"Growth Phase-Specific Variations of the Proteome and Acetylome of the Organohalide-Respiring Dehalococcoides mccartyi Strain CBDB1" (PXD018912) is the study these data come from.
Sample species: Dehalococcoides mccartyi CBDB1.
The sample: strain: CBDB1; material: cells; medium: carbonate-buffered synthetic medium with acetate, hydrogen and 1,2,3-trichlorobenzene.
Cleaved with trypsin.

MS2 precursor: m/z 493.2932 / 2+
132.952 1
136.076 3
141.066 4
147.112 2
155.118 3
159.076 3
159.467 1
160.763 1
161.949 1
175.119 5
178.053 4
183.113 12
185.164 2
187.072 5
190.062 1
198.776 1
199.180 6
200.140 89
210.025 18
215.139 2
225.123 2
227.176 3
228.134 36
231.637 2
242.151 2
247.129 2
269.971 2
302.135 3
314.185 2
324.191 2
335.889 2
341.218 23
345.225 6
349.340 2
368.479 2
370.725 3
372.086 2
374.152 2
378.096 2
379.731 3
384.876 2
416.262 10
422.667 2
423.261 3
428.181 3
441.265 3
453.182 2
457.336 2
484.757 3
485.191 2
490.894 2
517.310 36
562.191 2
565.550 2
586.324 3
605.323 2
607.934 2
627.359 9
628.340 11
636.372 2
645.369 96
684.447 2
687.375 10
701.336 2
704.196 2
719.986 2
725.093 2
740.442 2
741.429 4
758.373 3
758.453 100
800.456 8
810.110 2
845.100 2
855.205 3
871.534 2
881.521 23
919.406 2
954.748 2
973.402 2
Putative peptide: NLIQTAGLR
Certainty: 99%
Modifications: none | Theoretical neutral mass: 984.5716 Da | Intensity explained: 70% | Protein's organism: Dehalococcoides mccartyi | Residues the ladder does not order: G7-L8
Identified fragments: 175.119 (y1); 199.180 (internal-LI-CO); 200.140 (a2); 227.176 (internal-LI); 228.134 (b2); 242.151 (internal-IQ); 314.185 (y6-H2O++); 324.191 (b3-NH3); 341.218 (b3); 345.225 (y3); 370.725 (y7-H2O++); 379.731 (y7++); 416.262 (y4); 517.310 (y5); 627.359 (y6-H2O); 628.340 (y6-NH3); 645.369 (y6); 740.442 (y7-H2O); 741.429 (y7-NH3); 758.453 (y7); 871.534 (y8)